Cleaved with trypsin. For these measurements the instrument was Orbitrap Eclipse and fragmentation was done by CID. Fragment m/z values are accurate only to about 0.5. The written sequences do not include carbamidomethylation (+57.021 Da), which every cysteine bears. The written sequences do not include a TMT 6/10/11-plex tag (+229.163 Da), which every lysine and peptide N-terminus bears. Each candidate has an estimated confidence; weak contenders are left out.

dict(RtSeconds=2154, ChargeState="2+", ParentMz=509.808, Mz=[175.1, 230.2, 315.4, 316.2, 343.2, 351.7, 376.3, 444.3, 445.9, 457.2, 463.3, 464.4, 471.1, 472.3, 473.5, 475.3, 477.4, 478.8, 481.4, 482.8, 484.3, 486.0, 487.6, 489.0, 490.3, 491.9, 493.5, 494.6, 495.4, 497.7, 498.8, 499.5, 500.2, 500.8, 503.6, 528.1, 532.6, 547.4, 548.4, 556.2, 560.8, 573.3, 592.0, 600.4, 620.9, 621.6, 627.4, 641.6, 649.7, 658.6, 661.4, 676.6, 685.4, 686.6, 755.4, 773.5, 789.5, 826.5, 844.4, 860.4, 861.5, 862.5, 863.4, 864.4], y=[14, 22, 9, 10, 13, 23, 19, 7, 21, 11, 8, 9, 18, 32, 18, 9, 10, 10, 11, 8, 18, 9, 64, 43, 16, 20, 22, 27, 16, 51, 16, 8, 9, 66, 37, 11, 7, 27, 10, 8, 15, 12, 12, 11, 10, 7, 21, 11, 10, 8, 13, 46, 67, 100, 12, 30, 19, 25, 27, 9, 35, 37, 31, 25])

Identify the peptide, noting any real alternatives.
LETLSAR
Reliability: confident

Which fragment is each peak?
{"y1": 175.1, "b1": 343.2, "a2": 444.3, "b2": 472.3, "prec-H2O 2+": 500.8, "y5": 547.4, "y5 13C": 548.4, "b3": 573.3, "y6": 676.6, "b4": 686.6, "b5-H2O": 755.4, "b5": 773.5, "b6-H2O": 826.5, "b6": 844.4}